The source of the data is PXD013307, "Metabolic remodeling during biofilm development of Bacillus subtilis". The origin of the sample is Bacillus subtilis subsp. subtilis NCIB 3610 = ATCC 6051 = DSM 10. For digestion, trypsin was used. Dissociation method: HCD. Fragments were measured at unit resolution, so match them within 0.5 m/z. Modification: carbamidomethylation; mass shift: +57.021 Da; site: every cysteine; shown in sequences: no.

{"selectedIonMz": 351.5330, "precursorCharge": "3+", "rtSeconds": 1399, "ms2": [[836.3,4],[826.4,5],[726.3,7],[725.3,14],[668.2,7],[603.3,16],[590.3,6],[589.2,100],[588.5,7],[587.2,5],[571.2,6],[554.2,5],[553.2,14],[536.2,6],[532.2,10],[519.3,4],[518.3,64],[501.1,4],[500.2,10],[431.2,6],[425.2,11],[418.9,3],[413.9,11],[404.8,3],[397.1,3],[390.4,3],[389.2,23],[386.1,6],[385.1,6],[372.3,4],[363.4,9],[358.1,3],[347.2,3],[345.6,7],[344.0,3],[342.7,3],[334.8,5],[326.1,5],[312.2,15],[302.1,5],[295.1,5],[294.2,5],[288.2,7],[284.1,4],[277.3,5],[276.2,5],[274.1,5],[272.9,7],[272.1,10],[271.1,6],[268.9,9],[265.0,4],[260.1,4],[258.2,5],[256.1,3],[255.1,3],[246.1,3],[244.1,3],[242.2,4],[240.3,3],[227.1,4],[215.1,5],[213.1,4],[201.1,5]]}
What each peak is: 312.2 [y2+], 425.2 [y3+], 553.2 [y4+], 668.2 [y5+], 725.3 [y6+], 363.4 [y6++], 826.4 [y7+], 413.9 [y7++], 227.1 [b2+], 385.1 [b4+], 500.2 [b5+], 501.1 [b5+ isotope], 554.2 [y4+ isotope], 726.3 [y6+ isotope]
Assignment: LLTGDQLHR - near certain
Calculated monoisotopic mass: 1051.5774 Da; Bonds covered: 6 of 8; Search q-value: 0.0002; Protein match: Quercetin 2,3-dioxygenase (qdoI, P42106); Location: 198-206; Organism: Bacillus subtilis; Measured neutral mass: 1051.577 Da; Order taken from the database: H8-R9